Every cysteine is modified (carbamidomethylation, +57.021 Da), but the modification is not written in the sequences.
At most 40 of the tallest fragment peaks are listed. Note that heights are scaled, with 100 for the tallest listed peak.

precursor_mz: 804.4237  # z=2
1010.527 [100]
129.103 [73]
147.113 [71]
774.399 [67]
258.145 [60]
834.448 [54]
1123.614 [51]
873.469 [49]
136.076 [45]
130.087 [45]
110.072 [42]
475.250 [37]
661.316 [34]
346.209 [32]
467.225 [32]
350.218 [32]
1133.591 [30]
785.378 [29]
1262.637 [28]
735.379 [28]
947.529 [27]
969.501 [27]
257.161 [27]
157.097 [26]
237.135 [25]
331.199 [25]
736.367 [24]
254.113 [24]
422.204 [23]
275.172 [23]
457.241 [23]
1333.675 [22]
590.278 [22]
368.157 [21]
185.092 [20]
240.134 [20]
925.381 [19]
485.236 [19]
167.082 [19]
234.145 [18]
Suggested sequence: GGPSSVIHVLADEAQK
Confidence: almost certain
Elemental formula: C69H114N20O24 | Precursor mass error: +0.8 ppm | Explained intensity: 82% | Measured neutral mass: 1606.833 Da | Residues the ladder does not order: G1-V6
Assigned peaks:
1010.527 [100] [y9]
129.103 [73] [y1-H2O]
147.113 [71] [y1]
774.399 [67] [y7]
258.145 [60] [y2-NH3]
834.448 [54] [b9]
1123.614 [51] [y10]
873.469 [49] [y8]
136.076 [45] [unassigned]
130.087 [45] [y1-NH3]
110.072 [42] [immonium H]
475.250 [37] [y4]
661.316 [34] [y6]
346.209 [32] [y3]
467.225 [32] [b6-H2O]
350.218 [32] [int. VIH]
1133.591 [30] [b12]
785.378 [29] [unassigned]
1262.637 [28] [b13]
735.379 [28] [b8]
947.529 [27] [b10]
969.501 [27] [unassigned]
257.161 [27] [y2-H2O]
157.097 [26] [int. PS-CO]
237.135 [25] [int. HV]
331.199 [25] [unassigned]
736.367 [24] [unassigned]
254.113 [24] [unassigned]
422.204 [23] [unassigned]
275.172 [23] [y2]
457.241 [23] [y4-H2O]
1333.675 [22] [b14]
590.278 [22] [y5]
368.157 [21] [b5-H2O]
185.092 [20] [int. PS]
240.134 [20] [unassigned]
925.381 [19] [unassigned]
485.236 [19] [b6]
167.082 [19] [int. PS-H2O]
234.145 [18] [unassigned]

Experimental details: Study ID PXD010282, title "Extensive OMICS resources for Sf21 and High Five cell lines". The study's record names Spodoptera frugiperda and Trichoplusia ni. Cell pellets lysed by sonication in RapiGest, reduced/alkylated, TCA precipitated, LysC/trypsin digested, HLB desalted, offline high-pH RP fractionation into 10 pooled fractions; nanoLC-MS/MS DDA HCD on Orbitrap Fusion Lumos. Experimental condition: strain: Sf21; material: cells; extract: tryptic peptides, high pH reversed-phase prefractionated; method: MaxQuant Andromeda peak list, HCD FTMS. The proteins were cleaved with trypsin. The software merged each recognised isotope cluster into one peak at charge 1.